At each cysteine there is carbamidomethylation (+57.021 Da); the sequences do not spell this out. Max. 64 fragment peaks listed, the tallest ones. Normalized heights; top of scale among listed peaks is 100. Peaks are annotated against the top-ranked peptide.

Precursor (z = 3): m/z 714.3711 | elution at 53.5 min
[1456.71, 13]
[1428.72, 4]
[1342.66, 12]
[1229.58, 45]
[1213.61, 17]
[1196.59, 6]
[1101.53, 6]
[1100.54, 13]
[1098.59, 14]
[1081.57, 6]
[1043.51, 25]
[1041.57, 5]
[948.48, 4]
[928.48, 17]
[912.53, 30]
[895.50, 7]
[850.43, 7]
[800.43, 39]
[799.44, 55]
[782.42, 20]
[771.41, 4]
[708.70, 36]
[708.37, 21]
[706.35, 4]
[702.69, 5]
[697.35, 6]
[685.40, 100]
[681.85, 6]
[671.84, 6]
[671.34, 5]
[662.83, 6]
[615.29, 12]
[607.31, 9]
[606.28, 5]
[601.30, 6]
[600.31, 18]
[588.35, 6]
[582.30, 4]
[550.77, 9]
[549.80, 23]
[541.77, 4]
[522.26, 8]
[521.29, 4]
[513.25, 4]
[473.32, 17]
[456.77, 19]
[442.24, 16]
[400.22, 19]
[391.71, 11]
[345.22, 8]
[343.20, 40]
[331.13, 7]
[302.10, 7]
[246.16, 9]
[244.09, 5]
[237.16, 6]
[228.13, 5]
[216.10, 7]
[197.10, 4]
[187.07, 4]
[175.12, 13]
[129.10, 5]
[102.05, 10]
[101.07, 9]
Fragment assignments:
mz,ion
175.12,y1 +R
246.16,y2 +A
345.22,y3 +V
473.32,y4 +K
237.16,y4++
588.35,y5 +D
685.40,y6 +P
343.20,y6++
799.44,y7 +N
400.22,y7++
912.53,y8 +L
456.77,y8++
1041.57,y9 +E
521.29,y9++
1098.59,y10 +G
549.80,y10++
1213.61,y11 +D
607.31,y11++
671.34,y12++ +Q
1428.72,y13 +S
771.41,y14++ +L
850.43,y16++ +GT
442.24,b4
600.31,b6 +GT
800.43,b8 +LS
928.48,b9 +Q
1043.51,b10 +D
522.26,b10++
1100.54,b11 +G
550.77,b11++
1229.58,b12 +E
615.29,b12++
1342.66,b13 +L
671.84,b13++
1456.71,b14 +N
948.48,b18++
895.50,y8-NH3
1081.57,y10-NH3
1196.59,y11-NH3
706.35,y13-NH3++
197.10,b2-NH3
582.30,b6-H2O
782.42,b8-H2O
391.71,b8-H2O++
513.25,b10-H2O++
541.77,b11-H2O++
606.28,b12-H2O++
662.83,b13-H2O++
708.37,parent-H2O+++
708.70,parent-NH3+++
187.07,int. GE
216.10,int. SQ
228.13,int. LN
244.09,int. QD
302.10,int. DGE
331.13,int. SQD
101.07,imm(Q)
102.05,imm(E)
Putative IDs:
* GRLDGTLSQDGELNPDKVAR (confidence 99%)
Mods: none
Calculated mass: 2140.0873 Da
Precursor mass error: +2.0 ppm
Explained intensity: 96%
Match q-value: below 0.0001
Neutral mass: 2140.091 Da
Order taken from the database: G1-D4, G5-T6

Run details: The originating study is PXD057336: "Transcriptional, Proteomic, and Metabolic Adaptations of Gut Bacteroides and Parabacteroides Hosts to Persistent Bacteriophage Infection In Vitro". Digest: trypsin. Mass spectrometer: Orbitrap Exploris 480. Fragmentation method: HCD.